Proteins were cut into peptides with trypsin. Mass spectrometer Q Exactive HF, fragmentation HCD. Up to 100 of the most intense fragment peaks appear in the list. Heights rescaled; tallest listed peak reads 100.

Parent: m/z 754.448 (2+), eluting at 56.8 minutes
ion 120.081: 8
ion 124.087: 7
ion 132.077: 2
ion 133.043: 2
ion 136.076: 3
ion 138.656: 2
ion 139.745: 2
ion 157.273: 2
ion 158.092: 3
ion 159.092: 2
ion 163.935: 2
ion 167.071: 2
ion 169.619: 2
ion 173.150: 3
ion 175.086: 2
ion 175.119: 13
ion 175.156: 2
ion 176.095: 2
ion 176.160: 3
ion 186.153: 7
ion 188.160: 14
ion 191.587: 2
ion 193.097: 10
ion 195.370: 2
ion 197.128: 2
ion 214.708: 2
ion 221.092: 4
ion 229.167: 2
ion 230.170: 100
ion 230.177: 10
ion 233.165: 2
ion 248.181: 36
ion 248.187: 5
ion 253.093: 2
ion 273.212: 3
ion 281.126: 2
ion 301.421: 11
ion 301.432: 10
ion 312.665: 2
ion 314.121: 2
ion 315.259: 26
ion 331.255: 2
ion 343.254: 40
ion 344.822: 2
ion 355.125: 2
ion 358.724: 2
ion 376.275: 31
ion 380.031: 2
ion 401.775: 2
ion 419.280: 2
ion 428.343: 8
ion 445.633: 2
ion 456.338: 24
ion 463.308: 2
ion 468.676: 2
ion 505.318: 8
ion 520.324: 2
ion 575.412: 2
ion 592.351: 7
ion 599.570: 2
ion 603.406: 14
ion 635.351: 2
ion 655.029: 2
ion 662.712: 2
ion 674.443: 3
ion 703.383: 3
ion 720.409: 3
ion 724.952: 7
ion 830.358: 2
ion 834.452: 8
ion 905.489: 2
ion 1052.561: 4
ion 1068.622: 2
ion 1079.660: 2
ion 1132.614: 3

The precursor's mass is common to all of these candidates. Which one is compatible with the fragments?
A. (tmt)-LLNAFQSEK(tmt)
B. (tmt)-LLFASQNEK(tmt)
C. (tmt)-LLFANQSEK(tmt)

(tmt)-LLFANQSEK(tmt), labeled C. Matched fragment ions of the b and y series: 8 for A, 10 for B and 12 for C.

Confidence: 0.99
Peak identities: imm. F at 120.081 | whole tag at 230.170 | a1 at 315.259 | b1 at 343.254 | y1 at 376.275 | a2 at 428.343 | b2 at 456.338 | y2 at 505.318 | a3 at 575.412 | y3 at 592.351 | b3 at 603.406 | b4 at 674.443 | y4-NH3 at 703.383 | y4 at 720.409 | y5 at 834.452 | y6 at 905.489 | y7 at 1052.561 | b8 at 1132.614